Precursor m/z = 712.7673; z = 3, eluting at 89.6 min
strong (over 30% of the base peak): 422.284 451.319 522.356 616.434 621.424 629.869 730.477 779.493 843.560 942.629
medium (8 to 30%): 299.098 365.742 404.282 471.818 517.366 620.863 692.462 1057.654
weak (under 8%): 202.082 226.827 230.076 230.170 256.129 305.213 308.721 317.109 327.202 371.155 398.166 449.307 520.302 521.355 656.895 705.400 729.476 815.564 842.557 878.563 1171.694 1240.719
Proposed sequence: (+304.21)-VLVNLVDNSVSAVAK(+304.21) (low, 60%); else (+304.21)-VIVNLVDNSVSAVAK(+304.21) (very low, 35%)
Leucine and isoleucine cannot be told apart here.
Measured neutral mass: 2135.280 Da
Matched peaks, taking the likeliest candidate:
730.477,b(4)
522.356,y(2)
843.560,b(5)
779.493,y(5)
451.319,y(1)
621.424,y(3)
942.629,b(6)
616.434,b(3)
517.366,b(2)
692.462,y(4)
1057.654,b(7)
404.282,b(1)
299.098,internal DNS-H2O
317.109,internal DNS
1240.719,b(9)-H2O
878.563,y(6)
815.564,a(5)
327.202,internal LVN
1171.694,b(8)
305.213,tag ion
230.076,internal DN
202.082,internal NS

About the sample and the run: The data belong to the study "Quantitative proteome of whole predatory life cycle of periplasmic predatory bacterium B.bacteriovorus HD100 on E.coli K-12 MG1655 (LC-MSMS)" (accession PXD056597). The sample is from Bdellovibrio bacteriovorus HD100. Sample conditions: strain: HD100 and K-12 MG1655; material: cell pellet; genotype: wild type; medium: Ca/HEPES buffer. Digestion of the proteins employed trypsin. MS instrument: Orbitrap Fusion Lumos.